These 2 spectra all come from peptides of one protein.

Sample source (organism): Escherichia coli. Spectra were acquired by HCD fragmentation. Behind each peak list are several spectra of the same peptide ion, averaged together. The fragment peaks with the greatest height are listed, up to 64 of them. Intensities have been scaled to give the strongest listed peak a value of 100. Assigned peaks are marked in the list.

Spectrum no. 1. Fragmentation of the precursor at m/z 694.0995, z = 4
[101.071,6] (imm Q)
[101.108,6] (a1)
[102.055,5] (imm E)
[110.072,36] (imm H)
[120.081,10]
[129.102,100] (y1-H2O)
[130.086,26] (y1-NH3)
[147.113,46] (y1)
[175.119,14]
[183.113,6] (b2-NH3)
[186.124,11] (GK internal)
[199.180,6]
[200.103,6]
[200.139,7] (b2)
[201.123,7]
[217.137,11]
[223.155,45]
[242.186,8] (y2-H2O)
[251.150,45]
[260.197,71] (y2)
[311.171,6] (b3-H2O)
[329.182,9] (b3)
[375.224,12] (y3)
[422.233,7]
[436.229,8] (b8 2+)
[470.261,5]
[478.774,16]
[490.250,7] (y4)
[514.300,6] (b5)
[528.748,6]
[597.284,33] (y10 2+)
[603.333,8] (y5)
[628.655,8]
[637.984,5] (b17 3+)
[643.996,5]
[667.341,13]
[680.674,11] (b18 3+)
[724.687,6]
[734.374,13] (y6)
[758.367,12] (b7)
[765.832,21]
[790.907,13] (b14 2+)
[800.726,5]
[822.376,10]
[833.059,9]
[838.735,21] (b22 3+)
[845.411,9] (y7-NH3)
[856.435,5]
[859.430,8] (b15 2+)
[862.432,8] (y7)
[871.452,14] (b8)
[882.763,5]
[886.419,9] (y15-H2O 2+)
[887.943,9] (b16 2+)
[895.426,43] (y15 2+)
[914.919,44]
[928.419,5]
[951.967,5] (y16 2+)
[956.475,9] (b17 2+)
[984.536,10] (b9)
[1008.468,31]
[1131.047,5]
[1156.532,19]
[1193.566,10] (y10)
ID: KAEGKEDLIPMRPDHGHQMLDDLK
Assignment confidence: high
Other possibilities: none

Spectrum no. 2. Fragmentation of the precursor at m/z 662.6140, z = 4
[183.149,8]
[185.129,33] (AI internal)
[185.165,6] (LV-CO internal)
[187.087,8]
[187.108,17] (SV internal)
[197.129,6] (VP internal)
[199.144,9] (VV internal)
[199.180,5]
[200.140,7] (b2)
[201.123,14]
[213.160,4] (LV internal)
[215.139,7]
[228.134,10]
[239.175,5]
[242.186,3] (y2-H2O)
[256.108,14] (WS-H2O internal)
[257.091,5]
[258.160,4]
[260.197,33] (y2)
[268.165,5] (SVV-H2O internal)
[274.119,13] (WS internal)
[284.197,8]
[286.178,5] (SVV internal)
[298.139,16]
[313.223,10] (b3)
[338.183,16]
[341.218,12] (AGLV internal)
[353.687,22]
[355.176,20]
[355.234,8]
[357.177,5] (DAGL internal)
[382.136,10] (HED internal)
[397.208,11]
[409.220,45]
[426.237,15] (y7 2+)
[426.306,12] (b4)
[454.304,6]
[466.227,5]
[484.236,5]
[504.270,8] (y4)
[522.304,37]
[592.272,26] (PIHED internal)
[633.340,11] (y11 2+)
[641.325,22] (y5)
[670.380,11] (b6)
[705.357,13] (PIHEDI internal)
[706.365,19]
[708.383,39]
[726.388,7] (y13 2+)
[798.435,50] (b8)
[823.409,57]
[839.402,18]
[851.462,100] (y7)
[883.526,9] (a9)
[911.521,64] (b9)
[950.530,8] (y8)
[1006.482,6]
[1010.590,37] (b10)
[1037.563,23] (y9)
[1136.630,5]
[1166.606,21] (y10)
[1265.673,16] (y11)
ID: KAIIEDAGLVWSVVESVPIHEDIK
Assignment confidence: high
Other possibilities: none

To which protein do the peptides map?
Mannonate dehydratase (uxuA, P24215).

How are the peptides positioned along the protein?
KAIIEDAGLVWSVVESVPIHEDIK (49-72), KAEGKEDLIPMRPDHGHQMLDDLK (338-361).

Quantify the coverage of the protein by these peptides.
48 out of 394 residues (12%).